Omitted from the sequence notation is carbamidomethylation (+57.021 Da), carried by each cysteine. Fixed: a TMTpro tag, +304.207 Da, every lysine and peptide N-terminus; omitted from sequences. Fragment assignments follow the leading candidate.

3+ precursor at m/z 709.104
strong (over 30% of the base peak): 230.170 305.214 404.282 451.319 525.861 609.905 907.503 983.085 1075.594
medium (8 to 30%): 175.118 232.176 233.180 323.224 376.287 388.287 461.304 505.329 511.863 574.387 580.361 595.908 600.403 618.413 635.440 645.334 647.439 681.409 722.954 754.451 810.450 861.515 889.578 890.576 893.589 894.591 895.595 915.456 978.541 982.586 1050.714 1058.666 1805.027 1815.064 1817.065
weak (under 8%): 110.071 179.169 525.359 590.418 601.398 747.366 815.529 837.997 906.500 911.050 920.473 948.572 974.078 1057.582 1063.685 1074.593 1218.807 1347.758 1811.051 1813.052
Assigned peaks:
mz,ion
1075.594,y7
907.503,y5
525.861,b4++
404.282,b1
305.214,cleaved tag
609.905,b6++
451.319,y1
681.409,y3
618.413,b3
505.329,b2
1050.714,b4
376.287,a1
754.451,y8++
861.515,y10++
978.541,y6
580.361,y2
574.387,b5++
647.439,internal TIK
722.954,b8++
810.450,y4
600.403,b3-H2O
590.418,a3
837.997,b10++
1057.582,y7-H2O
1218.807,b6
601.398,b6-NH3++
Putative IDs:
1. VTIKPAPETEK (high, 99%)
Mods: only the fixed ones
Theoretical neutral mass: 2124.2976 Da
Bonds covered: 10 of 10
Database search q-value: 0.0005
Protein: Complement C3 (C3, P01024)
Species: Homo sapiens
Neutral mass: 2124.290 Da
Order not fixed by the main ion series: none

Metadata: Organism: Homo sapiens. Digest: trypsin. Instrument = Orbitrap Exploris 480; fragmentation = HCD.